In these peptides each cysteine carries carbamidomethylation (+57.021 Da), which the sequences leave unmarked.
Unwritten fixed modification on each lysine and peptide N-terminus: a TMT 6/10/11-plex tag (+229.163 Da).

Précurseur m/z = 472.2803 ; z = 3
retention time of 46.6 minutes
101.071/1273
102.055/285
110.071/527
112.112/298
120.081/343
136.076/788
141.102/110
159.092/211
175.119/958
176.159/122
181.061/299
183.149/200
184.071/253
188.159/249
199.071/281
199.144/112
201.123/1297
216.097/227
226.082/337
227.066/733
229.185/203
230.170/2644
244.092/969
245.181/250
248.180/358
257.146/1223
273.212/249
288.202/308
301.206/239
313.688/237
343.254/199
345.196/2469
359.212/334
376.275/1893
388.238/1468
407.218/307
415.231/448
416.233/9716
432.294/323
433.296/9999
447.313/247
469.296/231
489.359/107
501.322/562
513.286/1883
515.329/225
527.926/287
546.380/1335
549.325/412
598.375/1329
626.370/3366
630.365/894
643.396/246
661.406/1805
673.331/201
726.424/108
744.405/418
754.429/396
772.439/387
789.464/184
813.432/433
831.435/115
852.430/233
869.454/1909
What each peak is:
| m/z | ion |
|---|---|
| 376.28 | y(1) |
| 433.30 | y(2) |
| 546.38 | y(3) |
| 661.41 | y(4) |
| 789.46 | y(5) |
| 345.20 | b(1) |
| 416.23 | b(2) |
| 513.29 | b(3) |
| 626.37 | b(4) |
| 754.43 | b(5) |
| 869.45 | b(6) |
| 643.40 | y(4)-H2O |
| 772.44 | y(5)-NH3 |
| 852.43 | b(6)-NH3 |
| 388.24 | a(2) |
| 598.38 | a(4) |
| 216.10 | int QD-CO |
| 244.09 | int QD |
| 101.07 | immonium Q |
| 230.17 | intact tag |
Peptide: DAPLQDIGK (confident)
Modifications: only the fixed ones; Formula: C57[13C]8H109N13[15N]2O19; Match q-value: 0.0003; Protein match: RNA-binding protein NOB1 (Nob1, Q8BW10); Residues: 17-25; Observed mass: 1413.819 Da; Residues the ladder does not order: none

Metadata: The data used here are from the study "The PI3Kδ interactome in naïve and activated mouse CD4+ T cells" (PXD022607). The origin of the sample is Mus musculus. The proteins were cleaved with trypsin. Fragment spectra were generated by HCD and measured on Q Exactive Plus.